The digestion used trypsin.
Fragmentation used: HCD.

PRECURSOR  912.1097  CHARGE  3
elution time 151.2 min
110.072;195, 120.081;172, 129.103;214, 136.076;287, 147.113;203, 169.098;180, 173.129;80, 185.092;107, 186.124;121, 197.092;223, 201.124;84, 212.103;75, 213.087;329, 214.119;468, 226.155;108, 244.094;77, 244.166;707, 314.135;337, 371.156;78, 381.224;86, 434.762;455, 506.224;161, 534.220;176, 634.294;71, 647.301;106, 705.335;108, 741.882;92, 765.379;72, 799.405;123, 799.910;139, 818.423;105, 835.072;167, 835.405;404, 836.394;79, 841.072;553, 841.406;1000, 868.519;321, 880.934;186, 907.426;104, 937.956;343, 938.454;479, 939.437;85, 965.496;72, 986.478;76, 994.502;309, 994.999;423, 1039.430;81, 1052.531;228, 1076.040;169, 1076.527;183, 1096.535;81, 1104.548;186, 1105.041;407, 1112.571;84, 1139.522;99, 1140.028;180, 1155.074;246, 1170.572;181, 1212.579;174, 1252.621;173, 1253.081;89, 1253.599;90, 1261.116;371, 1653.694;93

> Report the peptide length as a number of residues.
Length: 23 residues.

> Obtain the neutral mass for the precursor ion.
Applying (m/z − 1.00728) × 3 yields 2733.307 Da.

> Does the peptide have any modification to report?
Yes: deamidation on N16.

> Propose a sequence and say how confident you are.
VNPDTGYINYDQLEEN(deam)ARLFHPK
Match confidence: confident, 98%

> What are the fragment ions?
110.07: imm(H), 120.08: imm(F), 129.10: y1-H2O, 136.08: imm(Y), 147.11: y1, 185.09: int(PD-CO), 186.12: a2, 197.09: b2-NH3, 212.10: int(NP), 213.09: int(PD), 214.12: b2, 226.16: y2-H2O, 244.09: int(DQ), 244.17: y2, 314.14: int(PDT), 371.16: int(PDTG), 381.22: y3, 434.76: y7++, 506.22: int(INYD), 534.22: int(PDTGY), 647.30: int(PDTGYI), 741.88: y12++, 799.41: y13++, 799.91: y13++ M+1, 841.07: y21+++, 841.41: y21+++ M+1, 868.52: y7, 880.93: y14++, 937.96: y15++, 938.45: y15++ M+1, 994.50: y16++, 995.00: y16++ M+1, 1076.04: y17++, 1104.55: y18++, 1105.04: y18++ M+1, 1112.57: y9, 1155.07: y19++, 1212.58: y20++, 1261.12: y21++